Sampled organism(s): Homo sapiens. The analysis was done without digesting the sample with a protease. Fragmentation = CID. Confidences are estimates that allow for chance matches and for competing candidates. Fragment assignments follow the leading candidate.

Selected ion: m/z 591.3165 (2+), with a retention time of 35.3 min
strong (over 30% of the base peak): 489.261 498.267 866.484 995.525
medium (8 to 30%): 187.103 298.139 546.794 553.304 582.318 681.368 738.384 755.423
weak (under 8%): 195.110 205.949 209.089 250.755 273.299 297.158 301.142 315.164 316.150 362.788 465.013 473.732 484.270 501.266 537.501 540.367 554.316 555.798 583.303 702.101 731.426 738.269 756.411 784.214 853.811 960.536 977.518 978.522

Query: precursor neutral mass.
Result 1180.618 Da; calc: (m/z − 1.00728) × 2.

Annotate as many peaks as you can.
995.525 b9, 498.267 b9 2+, 866.484 b8, 489.261 b9-H2O 2+, 546.794 b10 2+, 681.368 b6, 553.304 b5, 738.384 b7, 298.139 y3-H2O, 501.266 y5, 978.522 b9-H2O iso1, 977.518 b9-H2O, 316.150 y3, 315.164 y6 2+

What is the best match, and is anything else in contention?
#1 [Gln->pyro-Glu]-QSRVVQGKEPA | 99%

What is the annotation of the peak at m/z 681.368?
The annotation at m/z 681.368 is b6, which stands for the first 6 residues (QSRVVQ), charge 1+.